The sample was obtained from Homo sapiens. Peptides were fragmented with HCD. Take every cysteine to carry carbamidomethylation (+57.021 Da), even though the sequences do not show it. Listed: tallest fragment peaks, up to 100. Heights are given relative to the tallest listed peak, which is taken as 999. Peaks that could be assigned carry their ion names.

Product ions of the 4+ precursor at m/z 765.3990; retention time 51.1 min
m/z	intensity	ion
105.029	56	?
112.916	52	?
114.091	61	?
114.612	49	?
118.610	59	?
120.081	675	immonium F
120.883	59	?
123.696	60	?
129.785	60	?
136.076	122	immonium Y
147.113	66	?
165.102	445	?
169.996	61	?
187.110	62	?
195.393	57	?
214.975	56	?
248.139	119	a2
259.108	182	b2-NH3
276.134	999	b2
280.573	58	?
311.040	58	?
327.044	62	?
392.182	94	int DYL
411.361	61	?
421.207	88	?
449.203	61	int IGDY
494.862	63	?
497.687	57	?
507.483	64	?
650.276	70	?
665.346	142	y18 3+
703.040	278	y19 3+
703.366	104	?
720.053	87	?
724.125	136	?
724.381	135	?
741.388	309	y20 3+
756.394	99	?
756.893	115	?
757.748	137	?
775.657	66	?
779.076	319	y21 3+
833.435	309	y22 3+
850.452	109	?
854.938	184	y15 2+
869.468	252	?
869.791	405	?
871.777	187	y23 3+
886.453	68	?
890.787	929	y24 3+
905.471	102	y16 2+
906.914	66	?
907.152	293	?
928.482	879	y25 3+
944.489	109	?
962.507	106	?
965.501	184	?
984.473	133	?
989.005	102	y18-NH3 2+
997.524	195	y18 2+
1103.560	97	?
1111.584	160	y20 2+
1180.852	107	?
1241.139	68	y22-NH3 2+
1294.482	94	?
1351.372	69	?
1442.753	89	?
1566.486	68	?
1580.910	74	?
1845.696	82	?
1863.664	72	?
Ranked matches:
- FQIGDYLDIAITPPNRAPPPSGRM[Oxidation]RPY	0.90
Mods: oxidation on M24; Molecular formula: C138H212N38O39S; Theoretical neutral mass: 3057.5495 Da; Explained intensity: 56%; Protein match: Histone deacetylase complex subunit SAP18 (SAP18, O00422); Position in protein: 127-153; Neutral mass: 3057.567 Da; Order not fixed by the main ion series: F1-Q2, A10-I11, P13-Y27